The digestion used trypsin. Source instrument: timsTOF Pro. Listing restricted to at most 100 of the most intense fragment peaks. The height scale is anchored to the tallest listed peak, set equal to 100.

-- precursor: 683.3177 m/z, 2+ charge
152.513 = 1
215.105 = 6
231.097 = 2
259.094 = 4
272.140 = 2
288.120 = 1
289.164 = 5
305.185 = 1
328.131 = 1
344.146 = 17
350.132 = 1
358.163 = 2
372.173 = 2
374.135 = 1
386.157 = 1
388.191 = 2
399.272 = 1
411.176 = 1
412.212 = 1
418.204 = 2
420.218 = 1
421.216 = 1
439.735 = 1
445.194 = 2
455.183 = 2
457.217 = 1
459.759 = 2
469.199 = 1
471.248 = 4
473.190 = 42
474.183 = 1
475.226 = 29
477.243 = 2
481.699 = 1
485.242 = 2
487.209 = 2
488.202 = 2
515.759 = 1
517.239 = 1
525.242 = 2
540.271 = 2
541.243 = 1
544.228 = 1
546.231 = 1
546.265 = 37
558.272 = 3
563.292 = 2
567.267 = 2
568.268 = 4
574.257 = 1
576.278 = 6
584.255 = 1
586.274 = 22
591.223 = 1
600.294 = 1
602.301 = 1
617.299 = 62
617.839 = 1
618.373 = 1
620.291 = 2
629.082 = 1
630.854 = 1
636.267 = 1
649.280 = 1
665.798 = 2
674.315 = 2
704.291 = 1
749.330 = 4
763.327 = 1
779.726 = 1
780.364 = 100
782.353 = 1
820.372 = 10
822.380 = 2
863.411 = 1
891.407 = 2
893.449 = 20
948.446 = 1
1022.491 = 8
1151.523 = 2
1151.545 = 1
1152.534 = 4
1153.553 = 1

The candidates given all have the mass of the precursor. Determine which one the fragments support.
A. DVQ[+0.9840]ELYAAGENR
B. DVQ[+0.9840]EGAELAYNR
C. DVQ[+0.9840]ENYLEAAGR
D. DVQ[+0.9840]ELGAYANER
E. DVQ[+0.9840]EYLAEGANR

The peptide is DVQ[+0.9840]ELYAAGENR (A).

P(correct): 0.99
Peak annotations: 215.105 is b2, 231.097 is internal Q[+0.9840]E-CO, 259.094 is internal Q[+0.9840]E, 272.140 is y2-NH3, 289.164 is y2, 344.146 is b3, 358.163 is internal VQ[+0.9840]E, 418.204 is y3, 445.194 is a4, 455.183 is b4-H2O, 457.217 is y4-H2O, 471.248 is internal VQ[+0.9840]EL, 473.190 is b4, 475.226 is y4, 546.265 is y5, 567.267 is y10-H2O++, 568.268 is b5-H2O, 576.278 is y10++, 586.274 is b5, 617.299 is y6, 674.315 is parent-H2O++, 749.330 is b6, 763.327 is y7-NH3, 780.364 is y7, 820.372 is b7, 863.411 is a8, 891.407 is b8, 893.449 is y8, 948.446 is b9, 1022.491 is y9, 1151.523 is y10